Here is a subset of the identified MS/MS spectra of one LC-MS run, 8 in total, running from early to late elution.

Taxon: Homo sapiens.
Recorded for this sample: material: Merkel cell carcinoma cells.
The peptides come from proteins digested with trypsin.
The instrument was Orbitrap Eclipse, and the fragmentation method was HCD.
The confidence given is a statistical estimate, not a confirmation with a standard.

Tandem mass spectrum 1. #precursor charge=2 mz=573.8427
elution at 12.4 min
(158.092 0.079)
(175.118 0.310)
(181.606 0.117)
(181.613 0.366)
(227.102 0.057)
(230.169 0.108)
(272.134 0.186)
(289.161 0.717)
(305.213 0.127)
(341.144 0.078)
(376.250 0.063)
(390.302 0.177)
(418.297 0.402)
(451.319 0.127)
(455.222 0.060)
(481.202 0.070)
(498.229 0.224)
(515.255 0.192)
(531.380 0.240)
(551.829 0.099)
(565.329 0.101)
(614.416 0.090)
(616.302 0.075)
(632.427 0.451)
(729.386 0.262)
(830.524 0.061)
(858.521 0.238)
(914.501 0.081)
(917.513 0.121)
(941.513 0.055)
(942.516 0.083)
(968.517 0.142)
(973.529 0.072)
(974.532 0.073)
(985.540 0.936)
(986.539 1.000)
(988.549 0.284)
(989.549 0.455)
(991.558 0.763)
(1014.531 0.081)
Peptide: [+304.2071]-ILTPENR, 0.99
Marked peaks:
y1-NH3	158.09
y1	175.12
int PE	227.10
y2-NH3	272.13
y2	289.16
tag ion	305.21
int PEN	341.14
a1	390.30
b1	418.30
y4-NH3	498.23
y4	515.26
b2	531.38
precursor-NH3^2	565.33
b3-H2O	614.42
y5	616.30
b3	632.43
y6	729.39
a5	830.52
b5	858.52

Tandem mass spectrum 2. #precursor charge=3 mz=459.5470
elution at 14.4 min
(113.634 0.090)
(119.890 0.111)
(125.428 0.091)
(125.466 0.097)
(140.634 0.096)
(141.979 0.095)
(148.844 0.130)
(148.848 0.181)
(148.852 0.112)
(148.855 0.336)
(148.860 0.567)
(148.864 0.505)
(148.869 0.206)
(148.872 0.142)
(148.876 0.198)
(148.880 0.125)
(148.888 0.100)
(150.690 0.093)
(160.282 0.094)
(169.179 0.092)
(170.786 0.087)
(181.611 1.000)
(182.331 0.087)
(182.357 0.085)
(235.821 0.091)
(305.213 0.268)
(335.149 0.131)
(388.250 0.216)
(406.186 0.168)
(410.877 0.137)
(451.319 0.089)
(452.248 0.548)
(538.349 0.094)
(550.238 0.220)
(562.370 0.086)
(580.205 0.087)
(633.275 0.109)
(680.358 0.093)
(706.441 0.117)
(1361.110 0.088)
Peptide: [+304.2071]-M[+15.9949]IDM[+15.9949]GSAC[+57.0215]R, 0.99
Marked peaks:
tag ion	305.21
y2	335.15
y3	406.19
b1	452.25
y5	550.24
y6-CH4SO	633.28
b3	680.36

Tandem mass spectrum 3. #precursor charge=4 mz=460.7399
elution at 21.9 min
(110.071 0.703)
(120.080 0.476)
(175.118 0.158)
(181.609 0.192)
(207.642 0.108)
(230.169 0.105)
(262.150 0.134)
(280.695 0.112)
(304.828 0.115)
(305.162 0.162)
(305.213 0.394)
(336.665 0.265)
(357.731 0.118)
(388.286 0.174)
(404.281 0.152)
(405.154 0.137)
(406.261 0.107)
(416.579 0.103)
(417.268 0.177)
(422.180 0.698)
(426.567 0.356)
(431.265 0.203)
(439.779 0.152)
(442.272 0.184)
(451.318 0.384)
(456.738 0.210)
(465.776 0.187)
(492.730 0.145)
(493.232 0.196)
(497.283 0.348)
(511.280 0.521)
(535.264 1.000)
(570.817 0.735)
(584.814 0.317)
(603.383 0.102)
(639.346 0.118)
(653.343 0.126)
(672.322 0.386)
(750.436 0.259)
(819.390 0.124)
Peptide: [+304.2071]-VRPGFC[+57.0215]FHLC[+57.0215]SR, 0.99
Marked peaks:
immonium H	110.07
immonium F	120.08
y1	175.12
y2	262.15
b2^2	280.70
tag ion	305.21
y5^2	336.67
b4^2	357.73
b1	404.28
y3-NH3	405.15
y3	422.18
b5^2	431.27
b6^2	511.28
y4	535.26
b7^2	584.81
b8^2	653.34
y5	672.32
y6	819.39

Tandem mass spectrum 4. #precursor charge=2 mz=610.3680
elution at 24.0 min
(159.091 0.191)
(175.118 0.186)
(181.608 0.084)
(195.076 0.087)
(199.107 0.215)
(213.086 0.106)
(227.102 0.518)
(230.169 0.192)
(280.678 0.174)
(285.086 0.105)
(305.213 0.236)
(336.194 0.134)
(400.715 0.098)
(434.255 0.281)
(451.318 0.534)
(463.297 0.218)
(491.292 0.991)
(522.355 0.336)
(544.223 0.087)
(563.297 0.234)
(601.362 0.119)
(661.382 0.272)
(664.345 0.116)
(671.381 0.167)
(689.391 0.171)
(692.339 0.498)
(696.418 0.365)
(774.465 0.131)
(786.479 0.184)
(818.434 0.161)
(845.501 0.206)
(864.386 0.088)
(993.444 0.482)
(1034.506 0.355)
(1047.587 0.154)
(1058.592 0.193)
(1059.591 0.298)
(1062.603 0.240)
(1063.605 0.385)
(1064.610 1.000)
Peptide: [+304.2071]-ELNLAISR, 0.90
Marked peaks:
y1	175.12
tag ion	305.21
b1	434.26
precursor-H2O^2	601.36
b3	661.38
b4	774.47
y7	786.48
b5	845.50

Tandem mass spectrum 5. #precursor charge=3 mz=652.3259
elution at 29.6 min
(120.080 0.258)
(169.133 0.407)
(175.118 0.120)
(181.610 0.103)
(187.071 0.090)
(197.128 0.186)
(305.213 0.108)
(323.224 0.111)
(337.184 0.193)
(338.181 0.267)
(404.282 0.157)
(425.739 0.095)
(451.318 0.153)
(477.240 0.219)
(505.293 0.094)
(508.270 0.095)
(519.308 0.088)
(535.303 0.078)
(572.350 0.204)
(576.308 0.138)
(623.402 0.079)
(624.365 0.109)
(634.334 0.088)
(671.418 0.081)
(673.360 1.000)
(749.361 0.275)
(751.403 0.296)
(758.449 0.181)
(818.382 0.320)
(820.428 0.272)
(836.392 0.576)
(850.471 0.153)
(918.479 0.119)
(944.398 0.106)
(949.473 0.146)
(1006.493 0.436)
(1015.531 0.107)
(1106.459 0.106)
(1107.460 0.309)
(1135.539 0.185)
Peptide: [+304.2071]-VDDDSLGEFPVTNSR, 0.99
Marked peaks:
immonium F	120.08
int PV-CO	169.13
y1	175.12
int GE	187.07
int PV	197.13
tag ion	305.21
y6^2	337.18
b1	404.28
y4	477.24
b2	519.31
y5	576.31
b3	634.33
y6	673.36
b4	749.36
b5-H2O	818.38
y7	820.43
b5	836.39
b6	949.47
b7	1006.49
b8	1135.54

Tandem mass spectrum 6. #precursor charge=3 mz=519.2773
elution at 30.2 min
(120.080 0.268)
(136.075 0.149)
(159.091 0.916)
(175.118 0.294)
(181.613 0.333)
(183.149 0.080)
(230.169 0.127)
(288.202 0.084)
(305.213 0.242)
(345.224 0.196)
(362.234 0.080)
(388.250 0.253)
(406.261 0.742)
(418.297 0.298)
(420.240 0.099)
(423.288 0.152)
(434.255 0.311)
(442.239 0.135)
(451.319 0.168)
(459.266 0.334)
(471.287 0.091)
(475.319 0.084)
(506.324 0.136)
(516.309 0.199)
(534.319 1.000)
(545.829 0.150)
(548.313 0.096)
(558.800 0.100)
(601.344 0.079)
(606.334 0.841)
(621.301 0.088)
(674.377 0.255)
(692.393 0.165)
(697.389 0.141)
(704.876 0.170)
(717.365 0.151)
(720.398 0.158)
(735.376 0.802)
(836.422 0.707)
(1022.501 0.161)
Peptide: [+304.2071]-TQWTEFNGIR, 0.99
Marked peaks:
immonium F	120.08
immonium W	159.09
y1	175.12
y2	288.20
tag ion	305.21
y3	345.22
b1	406.26
y4-NH3	442.24
y4	459.27
a2	506.32
b2-H2O	516.31
b2	534.32
y5	606.33
y6-H2O	717.37
b3	720.40
y6	735.38
y7	836.42
y8	1022.50

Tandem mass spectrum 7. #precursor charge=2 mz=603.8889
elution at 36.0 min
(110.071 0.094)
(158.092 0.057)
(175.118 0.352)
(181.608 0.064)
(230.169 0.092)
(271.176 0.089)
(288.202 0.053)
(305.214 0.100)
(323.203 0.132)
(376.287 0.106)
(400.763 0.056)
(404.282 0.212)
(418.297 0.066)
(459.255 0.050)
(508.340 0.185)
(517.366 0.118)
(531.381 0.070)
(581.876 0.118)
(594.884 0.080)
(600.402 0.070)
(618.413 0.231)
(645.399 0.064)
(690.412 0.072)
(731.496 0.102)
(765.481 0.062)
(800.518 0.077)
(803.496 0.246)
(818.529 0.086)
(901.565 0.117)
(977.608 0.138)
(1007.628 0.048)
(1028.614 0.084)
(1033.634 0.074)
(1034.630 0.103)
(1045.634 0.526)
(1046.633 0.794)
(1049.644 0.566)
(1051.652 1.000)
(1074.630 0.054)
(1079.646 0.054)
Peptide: [+304.2071]-VLTISTLR, 0.99
Marked peaks:
y1-NH3	158.09
y1	175.12
y2-NH3	271.18
y2	288.20
tag ion	305.21
a1	376.29
b1	404.28
y4-NH3	459.26
b2	517.37
precursor-H2O^2	594.88
b3-H2O	600.40
b3	618.41
y6	690.41
b4	731.50
b5-H2O	800.52
y7	803.50
b5	818.53
b6-H2O	901.57

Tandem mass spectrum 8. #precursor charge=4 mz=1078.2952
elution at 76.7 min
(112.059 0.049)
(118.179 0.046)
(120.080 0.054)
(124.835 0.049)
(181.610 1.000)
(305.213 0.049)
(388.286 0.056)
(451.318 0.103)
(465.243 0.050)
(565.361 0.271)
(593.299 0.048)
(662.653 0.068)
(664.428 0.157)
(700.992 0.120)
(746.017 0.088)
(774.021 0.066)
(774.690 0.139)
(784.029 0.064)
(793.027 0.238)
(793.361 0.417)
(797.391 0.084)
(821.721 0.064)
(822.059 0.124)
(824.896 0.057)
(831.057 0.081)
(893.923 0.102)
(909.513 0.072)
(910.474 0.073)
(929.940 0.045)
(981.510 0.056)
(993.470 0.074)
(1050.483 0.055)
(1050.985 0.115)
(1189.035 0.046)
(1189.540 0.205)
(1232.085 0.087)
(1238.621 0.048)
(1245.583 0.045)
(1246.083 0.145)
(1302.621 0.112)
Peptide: [+304.2071]-C[+57.0215]QFGLAQEC[+57.0215]LHHAQDYGGLLLLATASGNANMVNK[+304.2071], 0.90
Marked peaks:
immonium F	120.08
tag ion	305.21
y1	451.32
b1	465.24
y2	565.36
b2	593.30
y3	664.43
b17^3	774.02
b18^3	793.03
b18^3+i	793.36
b4	797.39
b11^2	824.90
y5	909.51
b5	910.47
b6	981.51
b15^2	1050.48
b15^2+i	1050.99
b18^2	1189.04
b8	1238.62
b19^2	1245.58